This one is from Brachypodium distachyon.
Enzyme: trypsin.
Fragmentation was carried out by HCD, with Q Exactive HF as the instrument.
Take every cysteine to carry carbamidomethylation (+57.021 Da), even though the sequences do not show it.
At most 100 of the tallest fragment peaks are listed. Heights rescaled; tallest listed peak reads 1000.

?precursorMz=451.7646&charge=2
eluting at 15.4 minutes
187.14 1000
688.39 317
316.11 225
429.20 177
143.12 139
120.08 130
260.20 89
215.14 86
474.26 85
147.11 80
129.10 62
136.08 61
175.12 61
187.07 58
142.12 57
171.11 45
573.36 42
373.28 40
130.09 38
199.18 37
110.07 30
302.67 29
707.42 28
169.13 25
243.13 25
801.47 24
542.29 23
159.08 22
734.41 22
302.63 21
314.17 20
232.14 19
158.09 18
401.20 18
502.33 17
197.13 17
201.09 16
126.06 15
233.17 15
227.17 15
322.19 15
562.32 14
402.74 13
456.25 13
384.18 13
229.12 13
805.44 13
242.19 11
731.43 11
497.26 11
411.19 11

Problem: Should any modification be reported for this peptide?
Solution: No, none to report.

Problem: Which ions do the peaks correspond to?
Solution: y1 +K at 147.11, y2 +I at 260.20, y3 +L at 373.28, y4 +E at 502.33, y5 +A at 573.36, y6 +D at 688.39, y7 +I at 801.47, b2 +TI at 215.14, b4 +DA at 401.20, y1-H2O at 129.10, y1-NH3 at 130.09, y2-H2O at 242.19, b2-H2O at 197.13, a2 at 187.14, internal DA-CO at 159.08, internal DA at 187.07, internal LI-CO at 199.18, internal AE at 201.09, internal LI at 227.17, internal ID at 229.12, internal EL at 243.13, internal AEL at 314.17, internal DAE at 316.11, internal IDAE at 429.20

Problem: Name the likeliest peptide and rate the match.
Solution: TIDAELIK [99%]

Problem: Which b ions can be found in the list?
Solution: b2 and b4.

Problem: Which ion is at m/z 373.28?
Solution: Assignment for m/z 373.28: y3, i.e. the last 3 residues (LIK), charge 1+.